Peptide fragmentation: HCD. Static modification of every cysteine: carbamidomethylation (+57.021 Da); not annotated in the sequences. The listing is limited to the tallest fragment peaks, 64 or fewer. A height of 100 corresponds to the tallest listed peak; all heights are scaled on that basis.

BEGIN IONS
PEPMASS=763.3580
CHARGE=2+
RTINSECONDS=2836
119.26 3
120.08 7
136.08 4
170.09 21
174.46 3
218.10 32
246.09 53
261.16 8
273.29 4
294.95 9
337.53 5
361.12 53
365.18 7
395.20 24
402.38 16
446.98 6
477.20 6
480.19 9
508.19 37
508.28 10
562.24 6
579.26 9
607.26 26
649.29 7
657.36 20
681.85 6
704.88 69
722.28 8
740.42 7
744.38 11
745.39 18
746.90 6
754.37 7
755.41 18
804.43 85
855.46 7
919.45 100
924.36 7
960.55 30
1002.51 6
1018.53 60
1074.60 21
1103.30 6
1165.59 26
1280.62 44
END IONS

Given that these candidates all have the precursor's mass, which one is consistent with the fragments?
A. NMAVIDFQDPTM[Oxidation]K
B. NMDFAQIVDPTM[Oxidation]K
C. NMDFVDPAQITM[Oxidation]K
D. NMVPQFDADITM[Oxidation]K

Answer: C
b and y ions matched in the spectrum: 3 for A, 7 for B, 12 for C and 4 for D.

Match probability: 99%
Assigned peaks:
ion	m/z
F immonium	120.08
a2	218.10
b2	246.09
b3	361.12
y3	395.20
int DFVD	477.20
a4	480.19
b4	508.19
y4	508.28
a5	579.26
b5	607.26
b6	722.28
y7	804.43
y8-CH4SO	855.46
y8	919.45
y9	1018.53
y10	1165.59
y11	1280.62